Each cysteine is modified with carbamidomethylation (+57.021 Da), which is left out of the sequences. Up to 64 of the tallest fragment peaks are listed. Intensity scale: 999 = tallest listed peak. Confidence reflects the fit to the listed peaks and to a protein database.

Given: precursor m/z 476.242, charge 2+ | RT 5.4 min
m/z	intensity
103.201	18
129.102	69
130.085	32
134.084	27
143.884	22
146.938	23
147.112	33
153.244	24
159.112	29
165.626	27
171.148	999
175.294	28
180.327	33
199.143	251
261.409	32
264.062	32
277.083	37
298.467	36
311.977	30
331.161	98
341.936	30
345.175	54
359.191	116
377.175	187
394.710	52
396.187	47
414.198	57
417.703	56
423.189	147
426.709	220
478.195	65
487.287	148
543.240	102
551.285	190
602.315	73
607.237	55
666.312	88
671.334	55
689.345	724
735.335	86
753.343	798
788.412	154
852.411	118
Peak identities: 147.11 (y1+ +K); 423.19 (y3+ +M(ox)E); 551.29 (y4+ +K); 666.31 (y5+ +D); 753.34 (y6+ +S); 377.18 (y6++); 852.41 (y7+ +V); 426.71 (y7++); 199.14 (b2+ +VV); 129.10 (y1-H2O+); 130.09 (y1-NH3+); 359.19 (y3-CH4SO+); 487.29 (y4-CH4SO+); 602.32 (y5-CH4SO+); 689.35 (y6-CH4SO+); 735.34 (y6-H2O+); 345.18 (y6-CH4SO++); 788.41 (y7-CH4SO+); 394.71 (y7-CH4SO++); 417.70 (y7-H2O++); 171.15 (a2+); 277.08 (int(M(ox)E)); 331.16 (int(SDK)); 478.20 (int(SDKM(ox)))
Leading candidate: VVSDKM(ox)EK, 99%
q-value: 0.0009
Order not shown by the fragments: M6-E7

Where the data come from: Protease used: trypsin. Instrument = Orbitrap Fusion Lumos; fragmentation = HCD.